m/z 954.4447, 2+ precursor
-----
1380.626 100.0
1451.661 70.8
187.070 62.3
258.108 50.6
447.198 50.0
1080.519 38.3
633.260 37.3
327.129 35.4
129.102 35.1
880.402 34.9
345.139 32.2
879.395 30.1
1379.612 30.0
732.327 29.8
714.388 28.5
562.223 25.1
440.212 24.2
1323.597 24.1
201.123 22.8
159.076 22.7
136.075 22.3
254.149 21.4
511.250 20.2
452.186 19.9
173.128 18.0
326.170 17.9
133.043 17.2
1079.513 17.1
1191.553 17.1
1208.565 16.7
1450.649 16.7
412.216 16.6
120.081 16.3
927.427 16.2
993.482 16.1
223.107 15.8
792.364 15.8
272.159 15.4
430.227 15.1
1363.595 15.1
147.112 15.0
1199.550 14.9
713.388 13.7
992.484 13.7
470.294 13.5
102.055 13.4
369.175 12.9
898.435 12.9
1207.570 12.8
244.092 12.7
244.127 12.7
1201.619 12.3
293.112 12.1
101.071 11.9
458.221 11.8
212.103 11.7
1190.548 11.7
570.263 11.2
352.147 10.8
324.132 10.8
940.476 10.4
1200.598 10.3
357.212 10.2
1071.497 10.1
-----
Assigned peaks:
ion	m/z
b2	187.070
b3	258.108
y3	447.198
y5	633.260
b4-H2O	327.129
b4	345.139
y7	879.395
y12	1379.612
y6	732.327
y4	562.223
b5-H2O	440.212
internal SL	201.123
a2	159.076
imm Y	136.075
internal ASL-H2O	254.149
b6-H2O	511.250
internal AN[Deamidated]HQ	452.186
internal SL-CO	173.128
y9	1079.513
y10-NH3 M+1	1191.553
y10 M+1	1208.565
y13	1450.649
imm F	120.081
y8 M+1	993.482
internal ASL	272.159
a5	430.227
y8	992.484
imm E	102.055
y10	1207.570
internal DQ	244.092
y2-NH3	293.112
imm Q	101.071
b5	458.221
y10-NH3	1190.548
First choice: GEASLAGDQSLFVAN[Deamidated]HQY 0.98
Precursor mass error: +2.7 ppm; Matched intensity: 55%; Backbone bonds with an ion: 13 of 17; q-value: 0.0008; Order taken from the database: G1-E2, G7-D8, H16-Y18

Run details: The biological material was derived from Actinia fragacea. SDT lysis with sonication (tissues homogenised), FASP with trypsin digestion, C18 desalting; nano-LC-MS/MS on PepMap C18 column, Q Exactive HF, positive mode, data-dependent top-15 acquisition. Experimental condition: material: nematocysts; extract: SDT buffer protein extract, trypsin digest. The sample was digested using trypsin. Instrument | Q Exactive HF.